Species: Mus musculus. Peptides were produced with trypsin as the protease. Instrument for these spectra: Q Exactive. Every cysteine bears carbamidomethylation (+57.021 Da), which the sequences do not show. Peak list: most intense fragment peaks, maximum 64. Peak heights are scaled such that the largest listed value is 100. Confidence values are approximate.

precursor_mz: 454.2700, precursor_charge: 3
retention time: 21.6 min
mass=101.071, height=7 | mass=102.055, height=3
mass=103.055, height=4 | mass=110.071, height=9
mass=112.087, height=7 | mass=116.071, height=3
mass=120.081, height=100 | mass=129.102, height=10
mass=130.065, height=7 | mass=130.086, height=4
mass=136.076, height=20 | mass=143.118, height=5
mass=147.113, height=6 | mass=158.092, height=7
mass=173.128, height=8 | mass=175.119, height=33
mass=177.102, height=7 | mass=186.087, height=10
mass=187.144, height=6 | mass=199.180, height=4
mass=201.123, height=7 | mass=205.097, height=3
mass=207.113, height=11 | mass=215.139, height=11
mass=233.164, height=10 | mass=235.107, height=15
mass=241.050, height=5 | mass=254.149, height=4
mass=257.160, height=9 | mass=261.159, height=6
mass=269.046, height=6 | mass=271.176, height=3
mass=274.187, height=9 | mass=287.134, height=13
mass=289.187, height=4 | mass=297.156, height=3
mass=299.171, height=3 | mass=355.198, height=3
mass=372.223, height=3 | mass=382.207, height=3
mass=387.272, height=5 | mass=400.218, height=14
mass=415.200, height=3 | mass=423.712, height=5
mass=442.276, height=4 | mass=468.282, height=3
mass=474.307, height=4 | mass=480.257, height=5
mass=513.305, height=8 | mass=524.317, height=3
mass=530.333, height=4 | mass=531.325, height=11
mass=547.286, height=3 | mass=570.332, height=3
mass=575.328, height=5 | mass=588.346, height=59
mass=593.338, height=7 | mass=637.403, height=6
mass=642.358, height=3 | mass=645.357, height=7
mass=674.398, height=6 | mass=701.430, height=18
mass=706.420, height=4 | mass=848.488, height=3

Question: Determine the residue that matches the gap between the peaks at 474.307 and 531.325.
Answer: Subtraction gives 57.018, which matches the residue mass of glycine (G) (57.021).

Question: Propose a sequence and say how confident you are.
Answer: LTGQIFLGGSIVR
Reliability: almost certain, 99%
Other contenders: none in contention

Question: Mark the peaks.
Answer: imm(F) = 120.081; y6 = 588.346; y1 = 175.119; y7 = 701.430; b4 = 400.218; int(TGQ) = 287.134; b2 = 215.139; y5 = 531.325; int(GQ) = 186.087; int(IF-28) = 233.164; y2 = 274.187; y2-17 = 257.160; b5 = 513.305; int(SI-28) = 173.128; imm(R-17) = 112.087; int(SI) = 201.123; imm(Q) = 101.071; y1-17 = 158.092; a2 = 187.144; int(IF) = 261.159; y3 = 387.272; y4 = 474.307; b3-18 = 254.149; int(GQI) = 299.171; y6-18 = 570.332; b6-18 = 642.358; a4 = 372.223; b4-18 = 382.207